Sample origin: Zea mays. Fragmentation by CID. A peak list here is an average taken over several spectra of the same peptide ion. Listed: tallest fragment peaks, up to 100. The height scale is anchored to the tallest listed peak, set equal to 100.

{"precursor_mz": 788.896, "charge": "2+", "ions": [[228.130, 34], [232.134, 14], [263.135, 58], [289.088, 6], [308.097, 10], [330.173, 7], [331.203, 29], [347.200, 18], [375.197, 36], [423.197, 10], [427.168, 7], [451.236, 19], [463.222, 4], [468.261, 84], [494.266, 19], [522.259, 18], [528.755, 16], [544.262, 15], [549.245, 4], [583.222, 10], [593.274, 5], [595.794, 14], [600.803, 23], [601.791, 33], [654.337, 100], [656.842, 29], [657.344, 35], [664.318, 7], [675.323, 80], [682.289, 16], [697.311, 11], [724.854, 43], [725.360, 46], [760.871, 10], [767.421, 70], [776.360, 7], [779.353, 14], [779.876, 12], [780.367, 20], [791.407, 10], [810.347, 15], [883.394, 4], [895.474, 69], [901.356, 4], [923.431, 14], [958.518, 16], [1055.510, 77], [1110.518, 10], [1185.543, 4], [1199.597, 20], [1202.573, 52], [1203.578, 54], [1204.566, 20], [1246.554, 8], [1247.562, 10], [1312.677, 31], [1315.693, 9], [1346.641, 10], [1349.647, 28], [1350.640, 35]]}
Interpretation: GGIFFC[+57.0215]QIWHVGR
Reliability: confident
Elemental formula: C74H105N21O16S; Theoretical neutral mass: 1575.7769 Da; Stretches of unproven order: G1-I3, G12-R13
Assigned peaks: 228.130 [b3]; 232.134 [y2]; 289.088 [internal-C[+57.0215]Q]; 308.097 [internal-FC[+57.0215]]; 331.203 [y3]; 347.200 [a4]; 375.197 [b4]; 451.236 [y4-NH3]; 468.261 [y4]; 494.266 [a5]; 522.259 [b5]; 549.245 [internal-FC[+57.0215]QI]; 583.222 [internal-FFC[+57.0215]Q]; 593.274 [y9-NH3^2]; 601.791 [y9^2]; 654.337 [y5]; 664.318 [b11-H2O^2]; 675.323 [y10^2]; 682.289 [b6]; 767.421 [y6]; 779.876 [prec-H2O^2]; 780.367 [prec-NH3^2]; 810.347 [b7]; 895.474 [y7]; 923.431 [b8]; 1055.510 [y8]; 1185.543 [y9-NH3]; 1202.573 [y9]; 1203.578 [y9 iso1]; 1204.566 [y9 iso2]; 1246.554 [b10]; 1247.562 [b10 iso1]; 1349.647 [y10]; 1350.640 [y10 iso1]